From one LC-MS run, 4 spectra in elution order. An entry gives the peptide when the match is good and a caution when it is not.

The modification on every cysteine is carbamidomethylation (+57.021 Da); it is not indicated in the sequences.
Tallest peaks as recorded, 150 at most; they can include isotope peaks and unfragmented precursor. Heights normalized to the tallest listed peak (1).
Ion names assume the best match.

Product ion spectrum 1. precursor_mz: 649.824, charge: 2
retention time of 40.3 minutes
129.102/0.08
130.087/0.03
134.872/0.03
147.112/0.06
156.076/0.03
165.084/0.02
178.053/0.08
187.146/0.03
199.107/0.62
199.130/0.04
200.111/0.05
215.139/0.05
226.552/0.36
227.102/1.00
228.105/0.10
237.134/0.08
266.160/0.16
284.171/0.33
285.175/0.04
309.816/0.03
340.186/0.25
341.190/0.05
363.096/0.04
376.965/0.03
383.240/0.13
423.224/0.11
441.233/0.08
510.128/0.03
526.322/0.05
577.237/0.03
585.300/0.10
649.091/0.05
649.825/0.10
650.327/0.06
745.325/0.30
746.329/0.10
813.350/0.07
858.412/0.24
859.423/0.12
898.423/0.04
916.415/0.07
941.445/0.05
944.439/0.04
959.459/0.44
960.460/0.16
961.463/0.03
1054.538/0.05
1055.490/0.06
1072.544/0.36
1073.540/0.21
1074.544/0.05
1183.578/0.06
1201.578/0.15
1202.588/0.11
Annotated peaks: [(227.102, "b2"), (199.107, "a2"), (959.459, "y8"), (1072.544, "y9"), (284.171, "y2"), (745.325, "y6"), (340.186, "b3"), (858.412, "y7"), (1073.540, "y9 M+1"), (960.460, "y8 M+1"), (266.160, "y2-H2O"), (1201.578, "y10"), (383.240, "y3"), (859.423, "y7 M+1"), (1202.588, "y10 M+1"), (423.224, "b4-H2O"), (649.825, "precursor^2"), (585.300, "y5"), (746.329, "y6 M+1"), (228.105, "b2 M+1"), (441.233, "b4"), (237.134, "internal VH"), (129.102, "y1-H2O"), (916.415, "b8"), (1183.578, "y10-H2O"), (147.112, "y1"), (650.327, "precursor^2 M+1"), (941.445, "y8-H2O"), (215.139, "internal LT"), (341.190, "b3 M+1"), (1074.544, "y9 M+2"), (1054.538, "y9-H2O"), (200.111, "a2 M+1"), (363.096, "internal CSD"), (285.175, "y2 M+1"), (187.146, "internal LT-CO"), (961.463, "y8 M+2"), (130.087, "y1-NH3")]
Proposed sequence: PELTLCSDVHK, firm
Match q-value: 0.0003

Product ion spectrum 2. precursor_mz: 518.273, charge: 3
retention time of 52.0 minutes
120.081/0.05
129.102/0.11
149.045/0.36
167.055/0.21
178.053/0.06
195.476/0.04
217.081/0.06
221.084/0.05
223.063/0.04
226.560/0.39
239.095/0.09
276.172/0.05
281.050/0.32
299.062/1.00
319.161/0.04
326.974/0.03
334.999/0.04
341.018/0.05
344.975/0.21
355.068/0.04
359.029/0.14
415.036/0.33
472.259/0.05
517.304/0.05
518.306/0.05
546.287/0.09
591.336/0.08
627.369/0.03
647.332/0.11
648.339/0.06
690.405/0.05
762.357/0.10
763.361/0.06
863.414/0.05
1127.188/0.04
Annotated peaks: [(647.332, "y7"), (129.102, "y1-H2O"), (762.357, "y8"), (546.287, "y6"), (591.336, "b5"), (763.361, "y8 M+1"), (648.339, "y7 M+1"), (120.081, "immonium F"), (276.172, "b2"), (690.405, "b6"), (863.414, "y9"), (319.161, "y3")]
Proposed sequence: FKAIMVTDTGGLGDK, good
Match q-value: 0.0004

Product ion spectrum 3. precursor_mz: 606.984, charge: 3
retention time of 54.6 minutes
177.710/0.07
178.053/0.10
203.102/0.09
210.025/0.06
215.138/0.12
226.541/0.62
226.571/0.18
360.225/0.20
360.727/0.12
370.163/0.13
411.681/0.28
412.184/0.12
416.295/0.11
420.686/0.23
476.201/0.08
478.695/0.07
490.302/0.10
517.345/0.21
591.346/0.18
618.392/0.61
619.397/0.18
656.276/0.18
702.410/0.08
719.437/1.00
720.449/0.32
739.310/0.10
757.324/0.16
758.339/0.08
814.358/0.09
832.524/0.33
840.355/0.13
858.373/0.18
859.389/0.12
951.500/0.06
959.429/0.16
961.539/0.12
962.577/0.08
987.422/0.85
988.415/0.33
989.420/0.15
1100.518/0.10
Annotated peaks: [(719.437, "y6"), (987.422, "b8"), (618.392, "y5"), (832.524, "y7"), (420.686, "b7-H2O^2"), (517.345, "y4"), (360.225, "y6^2"), (619.397, "y5 M+1"), (656.276, "b5"), (858.373, "b7"), (757.324, "b6"), (959.429, "a8"), (840.355, "b7-H2O"), (370.163, "b6-H2O^2"), (360.727, "y6^2 M+1"), (215.138, "internal IT"), (416.295, "y3"), (739.310, "b6-H2O"), (1100.518, "b9"), (203.102, "internal TT"), (702.410, "y6-NH3")]
Proposed sequence: CLRDQ(-nh3)TTEITTTLRK, fair

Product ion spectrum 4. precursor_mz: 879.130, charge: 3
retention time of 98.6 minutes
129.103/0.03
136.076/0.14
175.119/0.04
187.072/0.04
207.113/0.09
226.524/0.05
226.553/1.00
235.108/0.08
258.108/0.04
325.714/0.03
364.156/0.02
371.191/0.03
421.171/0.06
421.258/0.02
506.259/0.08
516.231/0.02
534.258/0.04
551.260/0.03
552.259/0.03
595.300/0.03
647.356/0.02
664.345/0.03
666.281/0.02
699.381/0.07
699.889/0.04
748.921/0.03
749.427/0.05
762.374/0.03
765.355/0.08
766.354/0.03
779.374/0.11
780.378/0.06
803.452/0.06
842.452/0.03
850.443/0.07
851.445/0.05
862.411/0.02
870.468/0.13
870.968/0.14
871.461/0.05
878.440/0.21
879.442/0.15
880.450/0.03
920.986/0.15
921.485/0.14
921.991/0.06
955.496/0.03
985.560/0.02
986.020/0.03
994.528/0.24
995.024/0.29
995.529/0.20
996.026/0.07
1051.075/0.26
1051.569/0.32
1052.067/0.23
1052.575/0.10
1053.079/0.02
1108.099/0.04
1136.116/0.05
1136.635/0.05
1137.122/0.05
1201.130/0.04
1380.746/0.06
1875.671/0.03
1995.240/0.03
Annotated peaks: [(1051.569, "y18^2 M+1"), (995.024, "b18^2 M+1"), (1051.075, "y18^2"), (994.528, "b18^2"), (1052.067, "y18^2 M+2"), (995.529, "b18^2 M+2"), (920.986, "y16^2"), (921.485, "y16^2 M+1"), (136.076, "immonium Y"), (870.968, "y15^2 M+1"), (870.468, "y15^2"), (1052.575, "y18^2 M+3"), (207.113, "a2"), (235.108, "b2"), (506.259, "a5"), (699.381, "y12^2"), (996.026, "b18^2 M+3"), (921.991, "y16^2 M+2"), (1380.746, "y12-NH3"), (421.171, "b4"), (803.452, "y6"), (1136.116, "y20^2"), (749.427, "y13^2 M+1"), (258.108, "internal AEG"), (699.889, "y12^2 M+1"), (187.072, "internal EG"), (534.258, "b5"), (175.119, "y1"), (748.921, "y13^2"), (986.020, "b18-NH3^2"), (371.191, "internal AEGI"), (364.156, "b3"), (647.356, "y5"), (421.258, "y3")]
Proposed sequence: YAEGIIFTGWVPLATPDRPEFVR selected as M+1, firm
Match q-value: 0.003

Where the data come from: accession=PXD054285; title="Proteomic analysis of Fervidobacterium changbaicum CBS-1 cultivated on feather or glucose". The sample originates from Fervidobacterium changbaicum. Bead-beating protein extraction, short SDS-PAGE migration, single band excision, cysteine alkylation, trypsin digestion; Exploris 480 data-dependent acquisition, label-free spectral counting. The sample: strain: CBS-1; genome: CP026721. Protein cleavage by trypsin. Instrument: Orbitrap Exploris 480.